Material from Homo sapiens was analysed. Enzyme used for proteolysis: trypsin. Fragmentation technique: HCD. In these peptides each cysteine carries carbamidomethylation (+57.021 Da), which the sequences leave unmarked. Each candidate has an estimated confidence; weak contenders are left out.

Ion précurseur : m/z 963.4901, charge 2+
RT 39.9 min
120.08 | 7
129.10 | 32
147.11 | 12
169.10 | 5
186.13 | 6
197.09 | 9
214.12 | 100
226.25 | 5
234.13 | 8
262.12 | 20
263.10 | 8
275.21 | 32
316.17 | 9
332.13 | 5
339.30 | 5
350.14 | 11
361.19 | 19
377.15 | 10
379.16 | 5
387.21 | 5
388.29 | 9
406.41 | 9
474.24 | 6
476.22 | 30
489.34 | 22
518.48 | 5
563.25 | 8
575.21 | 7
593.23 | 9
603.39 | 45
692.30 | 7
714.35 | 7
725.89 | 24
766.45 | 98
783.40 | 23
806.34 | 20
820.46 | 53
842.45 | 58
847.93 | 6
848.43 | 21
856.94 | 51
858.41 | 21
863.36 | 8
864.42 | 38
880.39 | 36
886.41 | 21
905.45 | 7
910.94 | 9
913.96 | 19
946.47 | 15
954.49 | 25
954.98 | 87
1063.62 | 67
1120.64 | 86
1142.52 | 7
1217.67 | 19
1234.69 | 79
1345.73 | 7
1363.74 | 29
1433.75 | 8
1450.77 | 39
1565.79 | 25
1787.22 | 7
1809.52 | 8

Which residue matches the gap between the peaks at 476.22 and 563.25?
Observed 87.03, residue mass 87.03, matched to serine (S).

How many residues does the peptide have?
17 residues in total.

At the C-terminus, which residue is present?
K, that is, lysine.

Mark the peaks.
y1 +K 147.11 | y2 +K 275.21 | y3 +L 388.29 | y4 +T 489.34 | y5 +N 603.39 | y6 +Y 766.45 | y9 +PTV 1063.62 | y10 +G 1120.64 | y11 +N 1234.69 | y12 +E 1363.74 | y13 +S 1450.77 | y13^2+ 725.89 | y14 +D 1565.79 | y14^2+ 783.40 | y15^2+ +F 856.94 | y16^2+ +N 913.96 | b2 +VN 214.12 | b3 +F 361.19 | b4 +D 476.22 | b5 +S 563.25 | b6 +E 692.30 | b7 +N 806.34 | b8 +G 863.36 | y1-H2O 129.10 | y11-NH3 1217.67 | y12-H2O 1345.73 | y13-NH3 1433.75 | y15-H2O^2+ 847.93 | y15-NH3^2+ 848.43 | y16-NH3^2+ 905.45 | b2-NH3 197.09 | b11-H2O 1142.52 | a2 186.13 | precursor-H2O^2+ 954.49 | precursor-NH3^2+ 954.98 | int NF-CO 234.13 | int NF 262.12 | int FD 263.10 | int FDS-H2O 332.13 | int FDS 350.14 | int NFD 377.15 | int YNT 379.16 | imm(F) 120.08

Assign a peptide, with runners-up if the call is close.
VNFDSENGPTVYNTLKK 0.99